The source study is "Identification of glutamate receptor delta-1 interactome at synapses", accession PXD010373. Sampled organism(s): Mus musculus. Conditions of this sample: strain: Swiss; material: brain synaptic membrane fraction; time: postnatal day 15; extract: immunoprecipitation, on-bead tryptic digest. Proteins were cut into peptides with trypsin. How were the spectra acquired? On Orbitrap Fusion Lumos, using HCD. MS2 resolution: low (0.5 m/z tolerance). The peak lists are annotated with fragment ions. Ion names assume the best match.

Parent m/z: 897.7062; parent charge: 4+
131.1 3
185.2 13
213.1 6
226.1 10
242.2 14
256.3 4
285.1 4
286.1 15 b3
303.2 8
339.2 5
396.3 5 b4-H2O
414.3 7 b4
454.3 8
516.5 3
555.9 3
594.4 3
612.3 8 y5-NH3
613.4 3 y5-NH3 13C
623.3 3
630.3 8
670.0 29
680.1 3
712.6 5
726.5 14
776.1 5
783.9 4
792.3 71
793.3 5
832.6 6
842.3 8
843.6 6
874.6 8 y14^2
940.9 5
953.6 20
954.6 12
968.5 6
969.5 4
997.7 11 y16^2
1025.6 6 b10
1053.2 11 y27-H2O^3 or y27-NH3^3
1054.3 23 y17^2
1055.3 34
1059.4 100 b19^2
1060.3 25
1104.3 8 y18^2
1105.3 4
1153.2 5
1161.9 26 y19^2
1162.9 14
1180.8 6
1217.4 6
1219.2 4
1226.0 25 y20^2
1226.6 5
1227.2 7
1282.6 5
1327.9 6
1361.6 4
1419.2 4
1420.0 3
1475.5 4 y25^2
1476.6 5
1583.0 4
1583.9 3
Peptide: GDLQPQLDSALQDVNDMYLLLEETEKQAVRR (firm, 99%)
Elemental formula: C153H251N43O54S
Mass error: +0.5 ppm
Intensity explained: 37%
Cleavages seen: 11 of 30
Protein match: Protein MTSS 2 (Mtss2, Q6P9S0)
Order not shown by the fragments: G1-L3, P5-Q6, L7-A10, D16-M17, Y18-L19, L20-R31